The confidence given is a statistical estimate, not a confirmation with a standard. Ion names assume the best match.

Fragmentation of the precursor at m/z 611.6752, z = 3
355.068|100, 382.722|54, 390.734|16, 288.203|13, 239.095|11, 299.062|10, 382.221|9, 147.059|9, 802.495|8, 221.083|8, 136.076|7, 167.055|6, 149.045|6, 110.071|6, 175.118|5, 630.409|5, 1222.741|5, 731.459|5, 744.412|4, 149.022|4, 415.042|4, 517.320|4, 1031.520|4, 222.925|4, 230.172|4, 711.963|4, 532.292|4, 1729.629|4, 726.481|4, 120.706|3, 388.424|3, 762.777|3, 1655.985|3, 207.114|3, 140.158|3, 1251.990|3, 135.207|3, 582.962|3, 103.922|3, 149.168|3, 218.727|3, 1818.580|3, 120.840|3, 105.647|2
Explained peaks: 175.12 y1 +R; 288.20 y2 +L; 744.41 y6; 1031.52 y8 +C[Propionamide]L; 517.32 b3 +[TMT6plex]-VTS; 630.41 b4 +L; 731.46 b5 +T; 802.50 b6 +A; 230.17 cleaved tag
Proposed peptide: [TMT6plex]-VTSLTAC[Propionamide]LVNQN[Deamidated]LR (prob. 0.45); [TMT6plex]-VTSLTAC[Propionamide]LVN[Deamidated]QNLR (prob. 0.05)
Observed mass: 1832.004 Da

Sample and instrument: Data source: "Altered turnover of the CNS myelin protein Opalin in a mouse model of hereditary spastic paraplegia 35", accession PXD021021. Organism(s): Mus musculus. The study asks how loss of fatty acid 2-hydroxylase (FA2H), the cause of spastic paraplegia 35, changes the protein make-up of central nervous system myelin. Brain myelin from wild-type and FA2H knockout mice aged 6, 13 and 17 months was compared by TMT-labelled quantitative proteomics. Recorded for this sample: material: brain myelin; mixed conditions: wild type and FA2H knockout at 6, 13 and 17 months. Protease used: trypsin. The instrument in this experiment was LTQ Orbitrap Velos. Fragment peaks have been charge-reduced to 1+ wherever their charge could be determined.